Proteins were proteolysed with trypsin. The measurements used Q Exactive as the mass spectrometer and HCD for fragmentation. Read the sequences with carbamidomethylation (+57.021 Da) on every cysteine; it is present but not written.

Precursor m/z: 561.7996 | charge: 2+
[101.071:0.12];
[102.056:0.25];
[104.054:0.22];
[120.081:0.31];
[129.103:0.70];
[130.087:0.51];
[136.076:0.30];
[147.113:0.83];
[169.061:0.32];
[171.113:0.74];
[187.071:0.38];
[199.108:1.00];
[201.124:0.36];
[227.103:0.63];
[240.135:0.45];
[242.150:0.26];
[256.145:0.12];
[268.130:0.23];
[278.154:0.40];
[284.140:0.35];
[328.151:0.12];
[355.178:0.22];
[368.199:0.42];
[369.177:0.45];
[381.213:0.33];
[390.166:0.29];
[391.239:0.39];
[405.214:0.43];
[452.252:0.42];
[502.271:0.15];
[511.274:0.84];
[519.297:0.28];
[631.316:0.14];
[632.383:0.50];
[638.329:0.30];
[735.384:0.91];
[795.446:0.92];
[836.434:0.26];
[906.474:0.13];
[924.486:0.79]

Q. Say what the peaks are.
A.
147.11: y1
278.15: y2
391.24: y3
519.30: y4
632.38: y5
795.45: y6
924.49: y7
511.27: y8++
199.11: b2
328.15: b3
129.10: y1-H2O
130.09: y1-NH3
502.27: y4-NH3
906.47: y7-H2O
171.11: a2
227.10: int(PE)
242.15: int(LQ)
390.17: int(PEY)
405.21: int(YLQ)
101.07: immonium Q
102.06: immonium E
104.05: immonium M
136.08: immonium Y

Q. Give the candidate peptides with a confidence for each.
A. TPEYLQLMK [99%]

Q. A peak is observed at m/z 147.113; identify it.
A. Identity of m/z 147.113: y1 - the last residue (K), charge 1+.

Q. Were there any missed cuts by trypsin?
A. Missed sites: 0.

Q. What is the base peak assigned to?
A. m/z 199.108, ion b2, the first 2 residues (TP), charge 1+.